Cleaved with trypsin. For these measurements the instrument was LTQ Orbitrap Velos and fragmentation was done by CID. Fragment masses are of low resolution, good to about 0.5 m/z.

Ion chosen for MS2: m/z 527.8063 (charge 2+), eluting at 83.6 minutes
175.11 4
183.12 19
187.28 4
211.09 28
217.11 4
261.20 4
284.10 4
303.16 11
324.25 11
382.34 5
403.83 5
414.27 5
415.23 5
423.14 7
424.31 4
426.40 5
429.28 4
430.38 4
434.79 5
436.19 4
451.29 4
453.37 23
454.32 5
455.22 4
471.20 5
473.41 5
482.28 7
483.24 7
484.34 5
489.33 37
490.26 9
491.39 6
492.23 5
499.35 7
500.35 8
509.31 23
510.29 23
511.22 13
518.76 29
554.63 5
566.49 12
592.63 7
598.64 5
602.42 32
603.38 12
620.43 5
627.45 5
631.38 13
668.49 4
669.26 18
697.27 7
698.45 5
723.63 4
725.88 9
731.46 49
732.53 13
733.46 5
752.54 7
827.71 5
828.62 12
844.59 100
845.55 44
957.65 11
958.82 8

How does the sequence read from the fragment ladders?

From precursor m/z 527.8063 and charge 2+, the neutral mass comes to 1053.598 Da.

y ladder as read from the C-terminus, with water plus a proton (19.018) as the base:
y1 175.11: +156.09 = R
y2 303.16: +128.05 = K/Q
y3 489.33: +186.17 = W
y4 602.42: +113.09 = L/I
y5 731.46: +129.04 = E
y6 844.59: +113.13 = L/I
y7 957.65: +113.06 = L/I
Remainder from the last y ion to MH+: 96.96 = P

b ions in order from the N-terminus, measured from a proton (1.007):
b2 211.09: +210.08 = a gap (could be L/I + P, in either order)
b3 324.25: +113.16 = L/I
b4 453.37: +129.12 = E
b5 566.49: +113.12 = L/I
b6 752.54: +186.05 = W
Last b -> MH+ - H2O (whole peptide): 284.05 = a gap (could be F + H, or H + M(+15.99), or K/Q + R, in either order)

Spectrum assigned to PLLELWQR (calc. 1053.597 Da). The mass differences alone cannot distinguish L from I or K from Q.

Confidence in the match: 99%
Marked peaks:
175.11 → y1
303.16 → y2
489.33 → y3
602.42 → y4
731.46 → y5
844.59 → y6
957.65 → y7
211.09 → b2
324.25 → b3
453.37 → b4
566.49 → b5
752.54 → b6
183.12 → a2
518.76 → parent-H2O 2+
454.32 → b4 isotope
490.26 → y3 isotope
603.38 → y4 isotope
732.53 → y5 isotope
845.55 → y6 isotope
958.82 → y7 isotope